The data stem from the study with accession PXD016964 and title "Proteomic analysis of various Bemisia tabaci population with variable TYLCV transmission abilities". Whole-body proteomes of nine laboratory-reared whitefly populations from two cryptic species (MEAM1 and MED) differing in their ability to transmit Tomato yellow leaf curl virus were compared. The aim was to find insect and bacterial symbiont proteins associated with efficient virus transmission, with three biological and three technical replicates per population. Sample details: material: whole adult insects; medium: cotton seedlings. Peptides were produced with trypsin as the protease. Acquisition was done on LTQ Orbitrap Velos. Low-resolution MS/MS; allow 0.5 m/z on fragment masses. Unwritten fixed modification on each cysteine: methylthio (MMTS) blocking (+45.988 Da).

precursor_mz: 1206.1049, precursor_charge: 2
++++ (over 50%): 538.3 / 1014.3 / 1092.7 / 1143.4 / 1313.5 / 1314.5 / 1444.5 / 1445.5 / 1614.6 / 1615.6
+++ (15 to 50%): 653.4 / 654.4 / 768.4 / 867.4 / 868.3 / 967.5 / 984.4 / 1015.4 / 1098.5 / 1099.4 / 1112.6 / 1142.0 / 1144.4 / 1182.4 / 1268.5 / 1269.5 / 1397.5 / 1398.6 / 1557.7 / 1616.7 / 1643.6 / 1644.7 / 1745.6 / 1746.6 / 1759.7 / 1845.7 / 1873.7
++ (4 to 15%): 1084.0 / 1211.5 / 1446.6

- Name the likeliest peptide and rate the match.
  1. AGVPLEVMGLMLGEFVDDYTVR (0.99)

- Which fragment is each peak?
  y4 at 538.3, y5 at 653.4, y5 M+1 at 654.4, y6 at 768.4, y7 at 867.4, y7 M+1 at 868.3, b10 at 967.5, y8 at 1014.3, y8 M+1 at 1015.4, y19++ at 1092.7, b11 at 1098.5, b11 M+1 at 1099.4, y20++ at 1142.0, y9 at 1143.4, y9 M+1 at 1144.4, y10-H2O at 1182.4, b12 at 1211.5, b13 at 1268.5, b13 M+1 at 1269.5, y11 at 1313.5, y11 M+1 at 1314.5, b14 at 1397.5, b14 M+1 at 1398.6, y12 at 1444.5, y12 M+1 at 1445.5, y13 at 1557.7, y14 at 1614.6, y14 M+1 at 1615.6, b16 at 1643.6, b16 M+1 at 1644.7, y15 at 1745.6, a18 at 1845.7, b18 at 1873.7

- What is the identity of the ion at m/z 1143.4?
  m/z 1143.4, ion y9, the last 9 residues (EFVDDYTVR), charge 1+.

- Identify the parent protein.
  26S proteasome non-ATPase regulatory subunit 14 (BEMITA_LOCUS9102, A0A9P0CDQ8), residues 48 to 69.

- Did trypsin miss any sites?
  Zero missed sites.